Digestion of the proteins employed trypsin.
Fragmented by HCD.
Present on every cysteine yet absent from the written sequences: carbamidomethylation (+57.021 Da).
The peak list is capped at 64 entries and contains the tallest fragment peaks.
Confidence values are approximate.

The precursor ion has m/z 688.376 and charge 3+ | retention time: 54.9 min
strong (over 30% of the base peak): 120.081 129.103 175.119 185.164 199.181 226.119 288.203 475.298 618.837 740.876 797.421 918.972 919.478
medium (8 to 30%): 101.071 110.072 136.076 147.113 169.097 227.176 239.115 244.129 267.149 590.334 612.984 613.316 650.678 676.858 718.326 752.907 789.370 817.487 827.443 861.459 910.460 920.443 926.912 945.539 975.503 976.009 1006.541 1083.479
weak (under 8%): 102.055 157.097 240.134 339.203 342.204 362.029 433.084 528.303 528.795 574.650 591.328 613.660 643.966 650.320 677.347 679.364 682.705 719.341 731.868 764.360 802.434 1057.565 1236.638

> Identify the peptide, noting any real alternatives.
1) ILDKLEDYQQKVDKATR: 99%

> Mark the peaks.
175.119 (y1), 475.298 (y4), 590.334 (y5), 817.487 (y7), 945.539 (y8), 618.837 (y10 2+), 740.876 (y12 2+), 797.421 (y13 2+), 861.459 (y14 2+), 918.972 (y15 2+), 612.984 (y15 3+), 975.503 (y16 2+), 650.678 (y16 3+), 227.176 (b2), 342.204 (b3), 827.443 (b7), 528.303 (y9-H2O 2+), 528.795 (y9-NH3 2+), 731.868 (y12-H2O 2+), 910.460 (y15-NH3 2+), 679.364 (b11-NH3 2+), 199.181 (a2), 682.705 (precursor-NH3 3+), 244.129 (internal DK), 101.071 (immonium Q), 102.055 (immonium E), 136.076 (immonium Y), 919.478 (y15 2+ M+1), 976.009 (y16 2+ M+1)